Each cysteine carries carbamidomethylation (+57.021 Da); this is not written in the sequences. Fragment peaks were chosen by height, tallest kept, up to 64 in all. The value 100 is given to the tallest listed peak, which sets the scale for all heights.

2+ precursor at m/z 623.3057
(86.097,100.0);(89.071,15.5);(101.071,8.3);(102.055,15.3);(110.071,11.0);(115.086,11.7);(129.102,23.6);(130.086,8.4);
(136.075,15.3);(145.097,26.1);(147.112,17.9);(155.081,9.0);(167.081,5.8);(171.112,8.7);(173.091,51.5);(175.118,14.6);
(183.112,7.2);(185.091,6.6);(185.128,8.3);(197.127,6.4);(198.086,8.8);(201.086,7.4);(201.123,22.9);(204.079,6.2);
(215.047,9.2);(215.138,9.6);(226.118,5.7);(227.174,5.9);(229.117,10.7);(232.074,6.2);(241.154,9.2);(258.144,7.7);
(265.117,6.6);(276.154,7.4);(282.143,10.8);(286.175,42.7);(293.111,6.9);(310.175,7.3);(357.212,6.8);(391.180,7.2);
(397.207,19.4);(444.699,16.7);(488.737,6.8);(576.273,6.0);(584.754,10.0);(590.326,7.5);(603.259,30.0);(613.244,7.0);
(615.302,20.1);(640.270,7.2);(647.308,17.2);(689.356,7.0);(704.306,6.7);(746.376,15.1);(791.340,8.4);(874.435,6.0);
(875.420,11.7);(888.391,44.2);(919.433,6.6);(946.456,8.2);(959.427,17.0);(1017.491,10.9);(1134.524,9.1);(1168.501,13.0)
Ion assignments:
175.118,y1
576.273,y5
647.308,y6
746.376,y7
875.420,y8
946.456,y9
1017.491,y10
229.117,b2
282.143,b3-H2O
102.055,a1
201.123,a2
Ranked matches:
1) EVAAEVANTEGR (prob. 0.98)
Modifications: none
Precursor error: -2.3 ppm
Matched intensity: 16%
Protein: Si:ch211-197h24.6 (si:ch211-197h24.6, A0A671UGR8)
Position in protein: 136-147
Species: Sparus aurata
Measured neutral mass: 1244.597 Da
Probable second peptide in the scan: TAIAPSTPDDEK [z=2] - y1 147.112, b2 173.091, y2 276.154, b3 286.175, b4 357.212, y3 391.180, y5 603.259, y6 704.306, y7 791.340, y8 888.391, y9 959.427

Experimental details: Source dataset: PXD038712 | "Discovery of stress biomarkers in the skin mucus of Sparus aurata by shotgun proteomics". The sample was obtained from Sparus aurata. Recorded for this sample: material: skin mucus; treatment: hypoxia. The sample was digested using trypsin. The measurements were made on Q Exactive.